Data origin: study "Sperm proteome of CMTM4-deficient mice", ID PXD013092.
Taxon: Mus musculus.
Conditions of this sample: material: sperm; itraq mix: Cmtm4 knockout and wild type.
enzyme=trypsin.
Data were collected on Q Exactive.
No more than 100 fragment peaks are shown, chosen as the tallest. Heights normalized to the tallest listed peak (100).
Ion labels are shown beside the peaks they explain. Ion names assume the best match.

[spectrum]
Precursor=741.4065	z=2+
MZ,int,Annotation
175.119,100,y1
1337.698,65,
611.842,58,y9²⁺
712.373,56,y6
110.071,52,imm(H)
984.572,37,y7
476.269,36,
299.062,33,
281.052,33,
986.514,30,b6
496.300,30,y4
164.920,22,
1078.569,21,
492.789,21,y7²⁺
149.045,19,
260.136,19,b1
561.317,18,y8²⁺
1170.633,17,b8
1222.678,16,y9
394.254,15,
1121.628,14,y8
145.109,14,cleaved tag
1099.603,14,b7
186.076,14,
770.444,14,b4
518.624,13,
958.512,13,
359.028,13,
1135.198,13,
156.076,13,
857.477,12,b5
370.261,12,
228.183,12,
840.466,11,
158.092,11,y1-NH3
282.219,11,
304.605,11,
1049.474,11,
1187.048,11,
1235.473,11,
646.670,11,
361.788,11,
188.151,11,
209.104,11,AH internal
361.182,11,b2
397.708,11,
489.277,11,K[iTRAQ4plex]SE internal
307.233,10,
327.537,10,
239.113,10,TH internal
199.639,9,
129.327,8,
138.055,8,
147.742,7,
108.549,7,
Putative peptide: [iTRAQ4plex]-DTHK[iTRAQ4plex]SEIAHR (very strong)
Calculated monoisotopic mass: 1480.7990 Da
Explained intensity: 53%
Bond coverage: 9 of 9
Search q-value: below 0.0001
Observed mass: 1480.798 Da
Order not fixed by the main ion series: none